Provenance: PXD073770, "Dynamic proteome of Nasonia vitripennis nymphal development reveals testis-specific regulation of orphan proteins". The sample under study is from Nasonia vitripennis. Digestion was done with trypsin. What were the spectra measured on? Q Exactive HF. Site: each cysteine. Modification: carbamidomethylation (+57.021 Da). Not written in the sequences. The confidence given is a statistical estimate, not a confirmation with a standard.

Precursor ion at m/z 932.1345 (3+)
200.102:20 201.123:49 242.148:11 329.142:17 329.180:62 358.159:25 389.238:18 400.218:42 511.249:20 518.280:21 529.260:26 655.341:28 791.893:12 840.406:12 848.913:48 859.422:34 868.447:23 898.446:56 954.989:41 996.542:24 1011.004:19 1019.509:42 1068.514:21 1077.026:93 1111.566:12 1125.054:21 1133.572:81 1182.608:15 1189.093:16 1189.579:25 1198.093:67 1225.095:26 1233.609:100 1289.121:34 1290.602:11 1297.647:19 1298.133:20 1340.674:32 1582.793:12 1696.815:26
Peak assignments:
389.238,y3 +LEK
518.280,y4 +E
655.341,y5 +H
868.447,y7 +NV
996.542,y8 +K
1111.566,y9 +D
1182.608,y10 +A
1340.674,y12 +GT
791.893,y14^2 +NQ
1696.815,y15 +N
848.913,y15^2
898.446,y16^2 +V
954.989,y17^2 +L
1019.509,y18^2 +E
1077.026,y19^2 +D
1133.572,y20^2 +L
1198.093,y21^2 +E
1233.609,y22^2 +A
201.123,b2 +SL
329.180,b3 +Q
400.218,b4 +A
529.260,b5 +E
840.406,y15-17^2
1011.004,y18-17^2
1068.514,y19-17^2
1125.054,y20-17^2
1189.579,y21-17^2
1225.095,y22-17^2
1289.121,y23-17^2
511.249,b5-18
200.102,int(QA)
242.148,int(LQ)
329.142,int(QAE)
358.159,int(ELD)
First choice: SLQAELDELVNNQGTADKNVHELEK - 99%
Modified residues: none
Molecular formula: C117H192N34O45
Calculated mass: 2793.3781 Da
Mass error: +1.3 ppm
Explained intensity: 91%
Bonds covered: 18 of 24
Measured neutral mass: 2793.382 Da